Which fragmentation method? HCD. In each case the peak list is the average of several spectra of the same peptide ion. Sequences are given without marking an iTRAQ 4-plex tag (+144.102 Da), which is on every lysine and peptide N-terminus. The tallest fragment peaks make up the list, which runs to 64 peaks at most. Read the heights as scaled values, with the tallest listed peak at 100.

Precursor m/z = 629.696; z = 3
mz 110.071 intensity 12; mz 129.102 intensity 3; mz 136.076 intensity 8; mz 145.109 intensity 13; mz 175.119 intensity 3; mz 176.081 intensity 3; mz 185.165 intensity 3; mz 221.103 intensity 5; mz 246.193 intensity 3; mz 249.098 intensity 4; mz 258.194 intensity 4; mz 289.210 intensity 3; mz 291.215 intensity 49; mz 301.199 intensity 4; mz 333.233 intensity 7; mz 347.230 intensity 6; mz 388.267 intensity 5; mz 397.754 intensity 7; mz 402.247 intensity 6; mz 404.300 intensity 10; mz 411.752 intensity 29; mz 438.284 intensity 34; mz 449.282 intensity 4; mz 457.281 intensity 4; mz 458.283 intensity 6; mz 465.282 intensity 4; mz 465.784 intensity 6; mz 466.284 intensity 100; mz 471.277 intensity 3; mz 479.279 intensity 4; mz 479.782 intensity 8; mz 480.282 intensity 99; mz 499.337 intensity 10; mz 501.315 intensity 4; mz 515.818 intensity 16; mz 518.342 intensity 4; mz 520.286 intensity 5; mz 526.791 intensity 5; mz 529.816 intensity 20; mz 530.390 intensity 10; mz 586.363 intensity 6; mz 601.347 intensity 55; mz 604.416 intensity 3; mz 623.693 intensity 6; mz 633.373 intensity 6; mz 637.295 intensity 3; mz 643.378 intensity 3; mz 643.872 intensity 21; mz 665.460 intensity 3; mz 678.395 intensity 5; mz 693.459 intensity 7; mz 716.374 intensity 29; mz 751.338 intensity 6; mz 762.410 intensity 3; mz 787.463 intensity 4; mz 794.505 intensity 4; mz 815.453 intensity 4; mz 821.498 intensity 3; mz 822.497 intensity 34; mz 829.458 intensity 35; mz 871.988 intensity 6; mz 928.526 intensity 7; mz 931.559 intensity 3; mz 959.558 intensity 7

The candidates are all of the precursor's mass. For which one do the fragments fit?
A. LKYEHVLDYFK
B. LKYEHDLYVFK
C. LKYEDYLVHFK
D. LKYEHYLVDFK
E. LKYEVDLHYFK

Select A (LKYEHVLDYFK).

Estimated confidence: 0.99
Fragment annotation: {"y1": 291.215, "y2": 438.284, "y3": 601.347, "y4": 716.374, "y5": 829.458, "y6": 928.526, "y10 2+": 815.453, "b1": 258.194, "b2": 530.390, "b3": 693.459, "b3 2+": 347.230, "b4": 822.497, "b4 2+": 411.752, "b5": 959.558, "b5 2+": 480.282, "b6 2+": 529.816, "b7 2+": 586.363, "b8 2+": 643.872, "b5-H2O 2+": 471.277, "a3": 665.460, "a4": 794.505, "a5": 931.559, "prec-H2O 3+": 623.693, "immonium H": 110.071, "immonium Y": 136.076, "whole tag": 145.109}